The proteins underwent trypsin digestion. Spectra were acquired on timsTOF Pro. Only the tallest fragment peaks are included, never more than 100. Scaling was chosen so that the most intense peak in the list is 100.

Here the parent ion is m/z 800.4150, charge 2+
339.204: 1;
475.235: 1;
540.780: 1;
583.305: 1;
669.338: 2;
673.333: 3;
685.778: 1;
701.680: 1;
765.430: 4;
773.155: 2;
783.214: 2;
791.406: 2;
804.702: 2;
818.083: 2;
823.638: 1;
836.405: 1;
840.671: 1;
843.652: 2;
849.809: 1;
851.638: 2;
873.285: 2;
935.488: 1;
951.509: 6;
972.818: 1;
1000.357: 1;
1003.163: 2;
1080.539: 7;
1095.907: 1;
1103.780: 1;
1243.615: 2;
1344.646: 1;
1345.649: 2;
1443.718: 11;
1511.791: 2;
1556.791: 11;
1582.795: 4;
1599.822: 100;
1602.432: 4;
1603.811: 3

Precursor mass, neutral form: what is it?
Computed: 1598.815 Da. Method: (m/z − 1.00728) × 2.

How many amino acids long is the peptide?
Its length is 12 residues.

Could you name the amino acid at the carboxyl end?
That is arginine (R).

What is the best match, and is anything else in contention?
[+43.0058]-IVTYEWGEYLKR (confidence 85%); other (confidence 15%)

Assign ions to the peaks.
1599.822 (p), 1443.718 (y11), 1080.539 (y8), 951.509 (y7), 765.430 (y6), 1243.615 (y9), 791.406 (p-H2O(2+)), 1345.649 (y10 isotope), 1344.646 (y10), 339.204 (b3-H2O), 540.780 (y8(2+))

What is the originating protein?
Dipeptide-binding protein (dppA, P23847), residues 409 to 420.

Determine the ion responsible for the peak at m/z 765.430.
The m/z 765.430 peak is y6, meaning the last 6 residues (GEYLKR), charge 1+.

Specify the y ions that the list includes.
y6, y7, y8, y9, y10 and y11.